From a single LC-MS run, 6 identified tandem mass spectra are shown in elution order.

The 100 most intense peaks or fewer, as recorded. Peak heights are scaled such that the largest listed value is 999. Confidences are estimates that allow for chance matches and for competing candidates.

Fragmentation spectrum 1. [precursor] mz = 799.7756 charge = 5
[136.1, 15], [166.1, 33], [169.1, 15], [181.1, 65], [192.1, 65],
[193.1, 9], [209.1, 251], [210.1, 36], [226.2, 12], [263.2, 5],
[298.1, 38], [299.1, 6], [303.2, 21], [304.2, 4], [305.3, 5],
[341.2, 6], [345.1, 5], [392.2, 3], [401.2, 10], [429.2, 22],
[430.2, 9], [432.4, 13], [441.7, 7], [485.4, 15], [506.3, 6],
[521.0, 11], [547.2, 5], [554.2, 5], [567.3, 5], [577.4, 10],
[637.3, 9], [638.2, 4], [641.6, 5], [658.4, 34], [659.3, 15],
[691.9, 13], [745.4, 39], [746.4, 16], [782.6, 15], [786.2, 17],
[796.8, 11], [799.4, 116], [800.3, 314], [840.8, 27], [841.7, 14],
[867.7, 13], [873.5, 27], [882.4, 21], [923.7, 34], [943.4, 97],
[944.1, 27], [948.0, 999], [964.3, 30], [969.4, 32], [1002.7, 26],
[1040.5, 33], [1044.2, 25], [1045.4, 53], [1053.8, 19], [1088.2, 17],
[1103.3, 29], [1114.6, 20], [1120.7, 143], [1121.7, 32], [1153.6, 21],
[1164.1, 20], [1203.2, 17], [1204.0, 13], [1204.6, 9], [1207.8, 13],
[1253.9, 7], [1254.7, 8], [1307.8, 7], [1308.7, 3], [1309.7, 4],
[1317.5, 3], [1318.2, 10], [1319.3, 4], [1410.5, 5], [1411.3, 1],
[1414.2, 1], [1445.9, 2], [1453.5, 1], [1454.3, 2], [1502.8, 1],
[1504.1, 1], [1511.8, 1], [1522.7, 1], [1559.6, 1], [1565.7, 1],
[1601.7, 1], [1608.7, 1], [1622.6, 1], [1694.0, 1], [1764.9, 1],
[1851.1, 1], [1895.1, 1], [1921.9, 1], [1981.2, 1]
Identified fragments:
  303.2 y2
  658.4 y5
  745.4 y6
  882.4 y7
  969.4 y8
  1040.5 y9
  1153.6 y10
  1045.4 y28^3
  1120.7 y30^3
  209.1 b2
  948.0 b26^3
  192.1 b2-17
  181.1 a2
  659.3 y5 13C
  746.4 y6 13C
Top candidate: AHPAEMPKEDSTTFANREDSVVAETQLASHSPEEQR
Match confidence: probable, 90%
Other contenders: none in contention
Calculated monoisotopic mass: 3993.8399 Da; Backbone bonds with an ion: 10 of 35; Protein: LIM domain only 7 (Lmo7, A0AAQ4VMW3); Measured neutral mass: 3993.842 Da

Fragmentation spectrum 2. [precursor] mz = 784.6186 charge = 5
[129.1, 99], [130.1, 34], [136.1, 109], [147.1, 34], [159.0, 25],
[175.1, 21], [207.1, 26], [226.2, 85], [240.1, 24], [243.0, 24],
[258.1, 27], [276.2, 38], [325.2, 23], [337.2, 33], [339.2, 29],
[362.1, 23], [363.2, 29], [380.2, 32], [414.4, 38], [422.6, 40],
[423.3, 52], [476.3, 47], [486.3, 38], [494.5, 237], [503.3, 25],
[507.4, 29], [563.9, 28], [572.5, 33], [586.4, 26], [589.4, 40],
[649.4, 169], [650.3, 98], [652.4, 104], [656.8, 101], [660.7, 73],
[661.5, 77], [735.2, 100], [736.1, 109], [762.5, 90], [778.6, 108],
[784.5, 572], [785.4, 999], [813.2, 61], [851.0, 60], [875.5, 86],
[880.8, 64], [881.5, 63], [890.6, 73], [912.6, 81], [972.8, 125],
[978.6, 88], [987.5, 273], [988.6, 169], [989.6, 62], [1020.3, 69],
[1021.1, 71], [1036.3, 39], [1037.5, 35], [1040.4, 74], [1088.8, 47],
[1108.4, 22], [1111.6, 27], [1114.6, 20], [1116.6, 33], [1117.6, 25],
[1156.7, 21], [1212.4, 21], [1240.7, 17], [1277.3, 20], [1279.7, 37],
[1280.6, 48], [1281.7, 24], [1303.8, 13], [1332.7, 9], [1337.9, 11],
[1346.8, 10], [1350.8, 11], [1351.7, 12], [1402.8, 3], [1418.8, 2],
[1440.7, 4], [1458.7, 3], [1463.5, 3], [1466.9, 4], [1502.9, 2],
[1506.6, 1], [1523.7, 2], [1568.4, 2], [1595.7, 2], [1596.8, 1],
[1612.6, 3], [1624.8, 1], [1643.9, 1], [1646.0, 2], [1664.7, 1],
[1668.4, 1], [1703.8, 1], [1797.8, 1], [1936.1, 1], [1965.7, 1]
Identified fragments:
  147.1 y1
  276.2 y2
  649.4 y5
  325.2 y5^2
  762.5 y6
  890.6 y7
  987.5 y8
  494.5 y8^2
  1116.6 y9
  1279.7 y10
  1350.8 y11
  1020.3 y27^3
  243.0 b2
  380.2 b3
  572.5 b10^2
  1337.9 b12
  978.6 b26^3
  129.1 y1-18
  258.1 y2-18
  1332.7 y11-18
  226.2 b2-17
  362.1 b3-18
  363.2 b3-17
  476.3 b4-17
  589.4 b5-17
  136.1 imm(Y)
  988.6 y8 13C
  1117.6 y9 13C
Top candidate: QNHILKQPALGHPGQRPDKEPNLAYEPQLPYIEK
Match confidence: probable, 90%
Other contenders: none in contention
Calculated monoisotopic mass: 3918.0541 Da; Backbone bonds with an ion: 14 of 33; Protein: Tight junction protein 1 (Tjp1, P39447); Measured neutral mass: 3918.057 Da

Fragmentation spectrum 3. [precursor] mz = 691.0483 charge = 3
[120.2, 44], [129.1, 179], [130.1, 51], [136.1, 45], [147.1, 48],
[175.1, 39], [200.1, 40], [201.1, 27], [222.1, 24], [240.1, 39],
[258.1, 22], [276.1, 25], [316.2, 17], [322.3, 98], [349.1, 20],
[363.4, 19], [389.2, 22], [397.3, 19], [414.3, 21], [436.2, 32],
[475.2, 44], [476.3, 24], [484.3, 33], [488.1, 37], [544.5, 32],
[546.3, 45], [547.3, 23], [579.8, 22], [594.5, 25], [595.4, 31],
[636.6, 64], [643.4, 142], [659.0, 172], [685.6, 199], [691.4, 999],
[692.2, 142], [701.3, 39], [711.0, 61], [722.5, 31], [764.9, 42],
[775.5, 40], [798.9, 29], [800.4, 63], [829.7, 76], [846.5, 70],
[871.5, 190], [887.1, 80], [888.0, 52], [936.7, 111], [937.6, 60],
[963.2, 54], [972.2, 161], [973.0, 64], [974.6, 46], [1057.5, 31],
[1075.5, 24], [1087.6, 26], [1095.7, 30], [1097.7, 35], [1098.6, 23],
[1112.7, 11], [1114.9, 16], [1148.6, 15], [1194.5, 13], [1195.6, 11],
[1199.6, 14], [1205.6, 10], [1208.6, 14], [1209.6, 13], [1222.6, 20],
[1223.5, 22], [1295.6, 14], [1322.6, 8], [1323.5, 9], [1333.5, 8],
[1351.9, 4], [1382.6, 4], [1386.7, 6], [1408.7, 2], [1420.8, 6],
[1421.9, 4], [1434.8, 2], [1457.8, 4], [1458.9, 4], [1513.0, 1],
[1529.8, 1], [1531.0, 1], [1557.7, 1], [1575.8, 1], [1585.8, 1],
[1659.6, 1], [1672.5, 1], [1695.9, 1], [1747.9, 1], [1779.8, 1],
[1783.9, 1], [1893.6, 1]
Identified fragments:
  147.1 y1
  276.1 y2
  389.2 y3
  775.5 y6
  846.5 y7
  974.6 y8
  488.1 y8^2
  1087.6 y9
  544.5 y9^2
  363.4 y9^3
  636.6 y11^2
  1386.7 y12
  1457.8 y13
  764.9 y14^2
  829.7 y15^2
  887.1 y16^2
  936.7 y17^2
  972.2 y18^2
  200.1 b2
  414.3 b4
  800.4 b8
  871.5 b9
  436.2 b9^2
  1097.7 b11
  129.1 y1-18
  258.1 y2-18
  397.3 b4-17
  1208.6 b12-17
  1098.6 b11 13C
  1209.6 b12-17 13C
  1458.9 y13 13C
Top candidate: KAVDEAADALLKAKEELEK
Match confidence: secure, 99%
Other contenders: none in contention
Calculated monoisotopic mass: 2070.1208 Da; Backbone bonds with an ion: 16 of 18; Protein: MICOS complex subunit Mic60 (Immt, Q8CAQ8); Measured neutral mass: 2070.123 Da

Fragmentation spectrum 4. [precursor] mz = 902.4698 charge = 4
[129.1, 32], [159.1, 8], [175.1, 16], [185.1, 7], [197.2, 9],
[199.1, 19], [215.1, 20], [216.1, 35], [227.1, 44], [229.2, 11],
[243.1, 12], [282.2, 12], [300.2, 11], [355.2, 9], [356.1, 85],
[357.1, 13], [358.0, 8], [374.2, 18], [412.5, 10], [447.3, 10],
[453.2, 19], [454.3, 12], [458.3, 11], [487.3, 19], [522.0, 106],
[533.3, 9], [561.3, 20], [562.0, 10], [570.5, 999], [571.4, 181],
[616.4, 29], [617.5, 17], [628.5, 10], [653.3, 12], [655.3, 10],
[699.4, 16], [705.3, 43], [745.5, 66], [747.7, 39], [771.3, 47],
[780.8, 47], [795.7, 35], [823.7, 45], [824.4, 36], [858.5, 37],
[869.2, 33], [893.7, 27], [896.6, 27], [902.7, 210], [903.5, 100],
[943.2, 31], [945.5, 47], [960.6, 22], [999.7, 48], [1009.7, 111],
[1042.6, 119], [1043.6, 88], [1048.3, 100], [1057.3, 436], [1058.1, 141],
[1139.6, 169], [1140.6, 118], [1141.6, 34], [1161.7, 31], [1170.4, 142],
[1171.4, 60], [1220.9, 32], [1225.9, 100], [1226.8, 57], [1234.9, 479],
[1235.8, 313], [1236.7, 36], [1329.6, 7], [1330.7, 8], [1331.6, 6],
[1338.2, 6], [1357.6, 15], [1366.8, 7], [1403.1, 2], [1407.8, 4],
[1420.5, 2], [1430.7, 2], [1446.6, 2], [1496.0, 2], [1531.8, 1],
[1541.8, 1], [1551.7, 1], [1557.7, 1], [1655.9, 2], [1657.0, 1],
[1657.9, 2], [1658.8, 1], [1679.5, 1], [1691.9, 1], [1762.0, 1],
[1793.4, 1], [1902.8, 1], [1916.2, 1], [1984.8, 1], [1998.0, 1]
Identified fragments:
  616.4 y5
  745.5 y6
  858.5 y7
  945.5 y8
  1042.6 y9
  522.0 y9^2
  1139.6 y10
  570.5 y10^2
  943.2 b16^2
  999.7 b17^2
  1057.3 b18^2
  705.3 b18^3
  1170.4 b20^2
  1234.9 b21^2
  823.7 b21^3
  356.1 y3-18
  1048.3 b18-18^2
  1225.9 b21-18^2
  357.1 y3-18 13C
  1043.6 y9 13C
  1140.6 y10 13C
Top candidate: ELSKPEKVSIPERYVELDPEEPPSLEELQAR
Match confidence: secure, 99%
Other contenders: none in contention
Calculated monoisotopic mass: 3605.8465 Da; Backbone bonds with an ion: 10 of 30; Measured neutral mass: 3605.850 Da

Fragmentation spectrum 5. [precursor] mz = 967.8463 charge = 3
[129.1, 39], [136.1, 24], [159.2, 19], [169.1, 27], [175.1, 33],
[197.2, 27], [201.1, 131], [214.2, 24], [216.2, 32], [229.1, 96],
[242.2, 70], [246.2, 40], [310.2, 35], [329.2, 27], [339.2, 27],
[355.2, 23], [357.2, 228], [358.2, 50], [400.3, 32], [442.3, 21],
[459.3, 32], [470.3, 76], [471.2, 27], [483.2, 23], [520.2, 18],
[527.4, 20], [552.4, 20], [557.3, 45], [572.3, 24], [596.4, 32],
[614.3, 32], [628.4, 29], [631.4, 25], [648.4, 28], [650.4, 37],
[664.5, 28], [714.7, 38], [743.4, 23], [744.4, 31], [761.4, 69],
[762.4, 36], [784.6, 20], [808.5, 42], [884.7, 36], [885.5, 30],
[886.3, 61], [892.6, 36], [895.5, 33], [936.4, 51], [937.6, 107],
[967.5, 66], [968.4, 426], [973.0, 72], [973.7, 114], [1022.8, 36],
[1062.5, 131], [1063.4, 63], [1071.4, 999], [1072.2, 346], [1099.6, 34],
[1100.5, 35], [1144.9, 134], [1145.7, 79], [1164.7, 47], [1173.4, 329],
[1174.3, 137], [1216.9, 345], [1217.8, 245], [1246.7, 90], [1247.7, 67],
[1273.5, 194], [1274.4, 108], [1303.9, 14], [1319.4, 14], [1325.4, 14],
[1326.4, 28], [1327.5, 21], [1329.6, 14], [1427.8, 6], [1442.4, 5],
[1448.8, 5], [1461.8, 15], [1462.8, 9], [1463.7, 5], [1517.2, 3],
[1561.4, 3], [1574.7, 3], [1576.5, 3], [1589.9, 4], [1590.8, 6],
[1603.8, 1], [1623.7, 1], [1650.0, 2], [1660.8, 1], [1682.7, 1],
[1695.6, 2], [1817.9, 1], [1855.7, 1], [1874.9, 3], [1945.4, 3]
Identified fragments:
  310.2 y2
  650.4 y6
  808.5 y8
  1246.7 y12
  1461.8 y14
  1589.9 y15
  937.6 y18^2
  973.0 y19^2
  1022.8 y20^2
  1071.4 y21^2
  1144.9 y22^2
  1173.4 y23^2
  1216.9 y24^2
  1273.5 y25^2
  229.1 b2
  357.2 b3
  470.3 b4
  557.3 b5
  614.3 b6
  761.4 b7
  129.1 y1-18
  339.2 b3-18
  596.4 b6-18
  743.4 b7-18
  744.4 b7-17
  201.1 a2
  329.2 a3
  442.3 a4
  1062.5 y21-17^2 or y21-18^2
  136.1 imm(Y)
  358.2 b3 13C
  471.2 b4 13C
  762.4 b7 13C
  1247.7 y12 13C
  1462.8 y14 13C
Top candidate: DLQLSGFPVAGNLQSQPVKNGTGPSVYK
Match confidence: secure, 99%
Other contenders: none in contention
Calculated monoisotopic mass: 2900.5032 Da; Backbone bonds with an ion: 15 of 27; Measured neutral mass: 2900.517 Da

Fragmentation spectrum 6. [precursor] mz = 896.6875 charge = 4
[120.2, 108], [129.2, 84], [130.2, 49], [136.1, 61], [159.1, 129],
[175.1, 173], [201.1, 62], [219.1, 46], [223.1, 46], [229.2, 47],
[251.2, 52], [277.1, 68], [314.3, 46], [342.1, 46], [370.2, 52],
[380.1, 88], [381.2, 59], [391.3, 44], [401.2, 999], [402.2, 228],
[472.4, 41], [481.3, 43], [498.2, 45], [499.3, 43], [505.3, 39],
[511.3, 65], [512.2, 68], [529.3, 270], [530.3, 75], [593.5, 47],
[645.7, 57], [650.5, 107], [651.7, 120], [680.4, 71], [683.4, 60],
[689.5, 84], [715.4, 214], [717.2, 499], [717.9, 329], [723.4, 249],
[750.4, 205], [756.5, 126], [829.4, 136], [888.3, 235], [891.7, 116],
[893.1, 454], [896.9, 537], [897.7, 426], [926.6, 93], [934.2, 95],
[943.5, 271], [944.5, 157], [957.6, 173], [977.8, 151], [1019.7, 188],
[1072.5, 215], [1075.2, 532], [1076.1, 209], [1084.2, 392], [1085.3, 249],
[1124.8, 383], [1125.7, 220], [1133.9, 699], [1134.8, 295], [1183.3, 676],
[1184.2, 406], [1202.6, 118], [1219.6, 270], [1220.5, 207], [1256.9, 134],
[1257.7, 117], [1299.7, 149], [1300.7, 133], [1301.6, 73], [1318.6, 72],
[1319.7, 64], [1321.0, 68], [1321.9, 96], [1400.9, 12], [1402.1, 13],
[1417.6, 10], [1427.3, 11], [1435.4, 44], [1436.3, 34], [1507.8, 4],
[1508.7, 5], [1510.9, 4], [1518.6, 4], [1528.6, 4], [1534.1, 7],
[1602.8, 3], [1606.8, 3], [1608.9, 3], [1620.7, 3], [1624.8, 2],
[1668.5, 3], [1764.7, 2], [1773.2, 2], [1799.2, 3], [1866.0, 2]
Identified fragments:
  175.1 y1
  401.2 y3
  201.1 y3^2
  529.3 y4
  715.4 y5
  829.4 y6
  943.5 y7
  472.4 y7^2
  1072.5 y8
  1219.6 y9
  1318.6 y10
  651.7 b18^3
  689.5 b19^3
  1084.2 b20^2
  723.4 b20^3
  1133.9 b21^2
  1183.3 b22^2
  1256.9 b23^2
  511.3 y4-18
  512.2 y4-17
  1202.6 y9-17
  370.2 b5-17
  680.4 b7-17
  1075.2 b20-18^2
  1124.8 b21-18^2
  120.2 imm(F)
  136.1 imm(Y)
  159.1 imm(W)
  402.2 y3 13C
  530.3 y4 13C
  944.5 y7 13C
  1220.5 y9 13C
  1319.7 y10 13C
Top candidate: GSNGAFYKGFIKDVHEDSLTVVFENNWQPER
Match confidence: probable, 90%
Other contenders: none in contention
Calculated monoisotopic mass: 3582.7168 Da; Backbone bonds with an ion: 12 of 30; Protein: RNA-binding protein FXR1 (Fxr1, Q61584); Measured neutral mass: 3582.721 Da

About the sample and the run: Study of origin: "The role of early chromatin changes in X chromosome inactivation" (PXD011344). The sample was prepared from Mus musculus. The study examines the order of chromatin and transcription changes during X chromosome loss of activity, induced by doxycycline-driven Xist expression in female mouse embryonic stem cells. To find HDAC3 interaction partners, anti-FLAG immunoprecipitations from endogenously 3xFLAG-tagged HDAC3 cells were compared with untagged parental cells by label-free mass spectrometry, in five replicates each. Nuclear extracts, anti-FLAG M2 magnetic bead IP, on-bead trypsin/LysC digestion, C18 StageTip desalting; nano-LC on 50 cm C18 column, 100 min gradient, Orbitrap Fusion with HCD fragmentation and ion trap MS2; label-free quantification. Experimental condition: strain: TX1072 female embryonic stem cell line or derived clone; material: embryonic stem cell nuclear extract; extract: anti-FLAG immunoprecipitation, on-bead digest. enzyme=trypsin. The fragmentation method was HCD, and the measurements were made on Orbitrap Fusion. Fragment m/z values are accurate only to about 0.5.